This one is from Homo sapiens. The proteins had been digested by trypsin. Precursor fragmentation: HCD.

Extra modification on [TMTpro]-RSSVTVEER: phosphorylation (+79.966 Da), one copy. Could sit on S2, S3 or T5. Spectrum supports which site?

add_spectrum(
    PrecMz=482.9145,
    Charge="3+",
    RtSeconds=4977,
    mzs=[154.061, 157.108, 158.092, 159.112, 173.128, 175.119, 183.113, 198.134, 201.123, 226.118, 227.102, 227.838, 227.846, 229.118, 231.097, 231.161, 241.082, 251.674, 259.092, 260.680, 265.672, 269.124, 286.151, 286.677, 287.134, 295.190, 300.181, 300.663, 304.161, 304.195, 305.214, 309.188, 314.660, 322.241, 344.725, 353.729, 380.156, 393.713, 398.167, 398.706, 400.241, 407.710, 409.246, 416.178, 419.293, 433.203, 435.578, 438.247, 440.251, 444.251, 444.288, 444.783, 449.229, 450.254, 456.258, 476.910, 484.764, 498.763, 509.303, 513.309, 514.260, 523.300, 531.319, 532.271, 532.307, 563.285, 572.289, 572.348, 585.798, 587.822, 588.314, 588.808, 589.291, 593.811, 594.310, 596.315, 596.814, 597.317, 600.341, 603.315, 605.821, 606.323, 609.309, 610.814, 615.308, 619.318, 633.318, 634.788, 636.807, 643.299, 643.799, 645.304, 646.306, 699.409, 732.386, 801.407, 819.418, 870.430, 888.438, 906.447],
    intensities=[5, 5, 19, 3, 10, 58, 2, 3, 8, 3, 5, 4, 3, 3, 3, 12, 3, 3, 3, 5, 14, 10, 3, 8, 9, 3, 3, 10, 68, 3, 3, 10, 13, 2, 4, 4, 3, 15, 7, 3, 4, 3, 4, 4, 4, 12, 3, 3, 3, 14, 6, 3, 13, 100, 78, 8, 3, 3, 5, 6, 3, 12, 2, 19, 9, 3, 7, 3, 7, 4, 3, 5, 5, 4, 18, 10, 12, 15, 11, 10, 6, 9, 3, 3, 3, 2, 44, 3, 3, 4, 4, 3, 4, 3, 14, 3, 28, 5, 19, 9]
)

When tested against b2²⁺ at 314.660 and y7 at 819.418, the placement at S2 holds and the placement at S3 does not. The modification must be on S2, not on T5, to fit y5 at 633.318, y6 at 732.386 and y7 at 819.418. Localized to S2: [TMTpro]-RS[Phospho]SVTVEER.

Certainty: 0.95
Fragment matches: y1-H2O (157.11), y1-NH3 (158.09), int. VT-CO (173.13), y1 (175.12), int. VT-H2O (183.11), int. VT (201.12), int. VE (229.12), int. EE-CO (231.10), b1²⁺ (231.16), int. EE-H2O (241.08), int. EE (259.09), b2-H3PO4²⁺ (265.67), y2-H2O (286.15), y2-NH3 (287.13), y2 (304.16), intact tag (305.21), b3-H3PO4²⁺ (309.19), b2²⁺ (314.66), b4-H2O²⁺ (398.71), b4²⁺ (407.71), b5-H3PO4²⁺ (409.25), y3-NH3 (416.18), y3 (433.20), b5-H2O²⁺ (449.23), parent-H3PO4³⁺ (450.25), parent-H2O³⁺ (476.91), b6-H2O²⁺ (498.76), y4-H2O (514.26), b7-H3PO4²⁺ (523.30), y4 (532.27), b7-H2O²⁺ (563.29), b7²⁺ (572.29), b8-H3PO4²⁺ (587.82), y5-H2O (615.31), y5 (633.32), b8²⁺ (636.81), y6 (732.39), y7-H2O (801.41), y7 (819.42), y8-H3PO4 (888.44)